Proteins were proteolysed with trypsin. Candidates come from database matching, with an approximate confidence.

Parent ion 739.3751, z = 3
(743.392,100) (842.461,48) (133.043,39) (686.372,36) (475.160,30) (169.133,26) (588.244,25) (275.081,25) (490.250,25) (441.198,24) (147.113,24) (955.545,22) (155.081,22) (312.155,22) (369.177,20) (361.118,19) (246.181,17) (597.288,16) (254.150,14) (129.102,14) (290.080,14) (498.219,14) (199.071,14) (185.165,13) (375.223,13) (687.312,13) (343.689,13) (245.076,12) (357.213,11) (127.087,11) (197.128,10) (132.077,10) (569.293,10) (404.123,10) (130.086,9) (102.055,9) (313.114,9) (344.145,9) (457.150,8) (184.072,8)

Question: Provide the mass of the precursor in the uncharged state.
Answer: The calculation (m/z − 1.00728) × 3 returns 2215.103 Da.

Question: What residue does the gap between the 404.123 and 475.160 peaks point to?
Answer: The peaks are 71.037 apart, matching alanine (A) with residue mass 71.037.

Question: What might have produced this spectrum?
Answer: GGC[Carbamidomethyl]EAIVDTGTSLLVGPVDEVK
Confidence: secure

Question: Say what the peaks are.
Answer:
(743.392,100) [y7] (842.461,48) [y8] (133.043,39) [imm. C(cam)] (686.372,36) [y6] (475.160,30) [b5] (169.133,26) [int(PV-28)] (588.244,25) [b6] (275.081,25) [b3] (490.250,25) [y4] (441.198,24) [int(PVDE)] (147.113,24) [y1] (955.545,22) [y9] (155.081,22) [int(GP)] (312.155,22) [int(PVD)] (369.177,20) [int(GPVD)] (361.118,19) [int(C[Carbamidomethyl]EA)] (246.181,17) [y2] (597.288,16) [none] (254.150,14) [int(VGP)] (129.102,14) [y1-18] (290.080,14) [int(C[Carbamidomethyl]E)] (498.219,14) [none] (199.071,14) [none] (185.165,13) [none] (375.223,13) [y3] (687.312,13) [b7] (343.689,13) [y6^2+] (245.076,12) [int(DE)] (357.213,11) [y3-18] (127.087,11) [int(GP-28)] (197.128,10) [int(PV)] (132.077,10) [none] (569.293,10) [none] (404.123,10) [b4] (130.086,9) [y1-17] (102.055,9) [imm. E] (313.114,9) [none] (344.145,9) [int(VDE)] (457.150,8) [b5-18] (184.072,8) [none]

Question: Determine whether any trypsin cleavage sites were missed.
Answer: No site was missed.

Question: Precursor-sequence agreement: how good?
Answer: Compared with the calculated m/z (739.3753), the error amounts to -0.3 ppm.

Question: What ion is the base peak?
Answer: The ion observed at m/z 743.392 is y7. It represents the last 7 residues (GPVDEVK), charge 1+.